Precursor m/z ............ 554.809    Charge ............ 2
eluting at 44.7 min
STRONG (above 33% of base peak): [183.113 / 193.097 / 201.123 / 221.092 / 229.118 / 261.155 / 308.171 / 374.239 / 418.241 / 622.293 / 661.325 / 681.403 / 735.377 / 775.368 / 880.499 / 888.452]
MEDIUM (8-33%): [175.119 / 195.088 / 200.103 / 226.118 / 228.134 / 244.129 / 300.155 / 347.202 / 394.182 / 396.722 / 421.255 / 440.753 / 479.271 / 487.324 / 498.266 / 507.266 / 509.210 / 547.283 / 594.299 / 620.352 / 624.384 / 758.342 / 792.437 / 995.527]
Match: LDAQGHILNK (0.99)
Modifications: none
Elemental formula: C48H81N15O15
Explained intensity: 56%
Bonds covered: 8 of 9
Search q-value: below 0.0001
Organism: Ruegeria pomeroyi
Neutral mass: 1107.603 Da
Order taken from the database: N9-K10
Peak identities:
ion	m/z
b2	229.118
y6	681.403
y2	261.155
b6	622.293
a2	201.123
y3	374.239
b7	735.377
internal GHI	308.171
y8	880.499
y8²⁺	440.753
y9	995.527
y9²⁺	498.266
internal GH	195.088
y4	487.324
a6	594.299
y7-NH3	792.437
internal AQGH	394.182
y2-NH3	244.129
b3	300.155
internal AQ	200.103
internal GHIL	421.255
internal LN	228.134
y7-NH3²⁺	396.722
y5	624.384
Likely co-fragmented peptide: GYLNNEAATR [z=2] - y1 175.119, b2 221.092, y3 347.202, y4 418.241, y5 547.283, y6 661.325, y7 775.368, y8 888.452

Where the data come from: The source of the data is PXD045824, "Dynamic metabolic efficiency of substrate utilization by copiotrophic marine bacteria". The study covers Alteromonas macleodii and Ruegeria pomeroyi DSS-3. Sample conditions: strain: DSS-3; material: cells; medium: glucose + acetate. Proteins were subjected to digestion with trypsin. Acquisition was done on Orbitrap Fusion.